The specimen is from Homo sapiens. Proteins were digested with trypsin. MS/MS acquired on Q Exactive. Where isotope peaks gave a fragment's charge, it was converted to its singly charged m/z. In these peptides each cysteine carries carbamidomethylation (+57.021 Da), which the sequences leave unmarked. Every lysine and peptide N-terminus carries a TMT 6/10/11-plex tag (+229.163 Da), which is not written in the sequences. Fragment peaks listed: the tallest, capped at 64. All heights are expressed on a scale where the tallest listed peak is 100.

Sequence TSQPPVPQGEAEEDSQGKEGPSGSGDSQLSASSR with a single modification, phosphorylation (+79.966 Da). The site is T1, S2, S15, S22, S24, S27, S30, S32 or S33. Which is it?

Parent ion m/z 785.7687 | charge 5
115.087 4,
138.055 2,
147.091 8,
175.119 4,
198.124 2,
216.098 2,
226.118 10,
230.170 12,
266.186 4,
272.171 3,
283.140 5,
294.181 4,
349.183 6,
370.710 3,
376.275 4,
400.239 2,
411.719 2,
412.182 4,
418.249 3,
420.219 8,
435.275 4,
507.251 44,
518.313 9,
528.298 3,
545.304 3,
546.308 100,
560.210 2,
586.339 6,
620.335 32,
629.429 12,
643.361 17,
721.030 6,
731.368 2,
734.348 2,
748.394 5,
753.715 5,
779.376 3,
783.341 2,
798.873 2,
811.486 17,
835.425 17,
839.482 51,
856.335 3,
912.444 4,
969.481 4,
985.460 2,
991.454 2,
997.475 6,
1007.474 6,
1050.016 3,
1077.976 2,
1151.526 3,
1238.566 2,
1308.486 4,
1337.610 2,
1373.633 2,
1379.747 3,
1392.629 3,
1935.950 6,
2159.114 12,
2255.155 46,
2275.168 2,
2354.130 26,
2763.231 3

So it is S15: TSQPPVPQGEAEEDS[Phospho]QGKEGPSGSGDSQLSASSR. A fit to y13 at 1238.566, y15 at 1392.629 and y18 at 1935.950 is obtained with S15 and not with S22. y12 at 1151.526, y15 at 1392.629 and y18 at 1935.950 can be matched with the modification on S15, but not with it on S24. The signal assigned to y8 at 835.425, y10 at 1007.474 and y18 at 1935.950 is compatible with S15 and not with S27.

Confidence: 98%
Peak annotations: {"546.308": "b3", "839.482": "b6", "507.251": "y5", "620.335": "y6", "811.486": "a6", "835.425": "y8", "643.361": "b4", "230.170": "cleaved tag", "226.118": "internal QP", "518.313": "a3", "420.219": "y4", "349.183": "y3", "1007.474": "y10", "1935.950": "y18", "748.394": "y7", "283.140": "internal PQG", "294.181": "internal PPV", "412.182": "internal PQGE", "175.119": "y1", "528.298": "b3-H2O", "2763.231": "y26-H3PO4", "418.249": "b2", "1151.526": "y12", "1392.629": "y15", "1238.566": "y13", "216.098": "internal SQ", "731.368": "y7-NH3", "198.124": "internal QP-CO", "400.239": "b2-H2O"}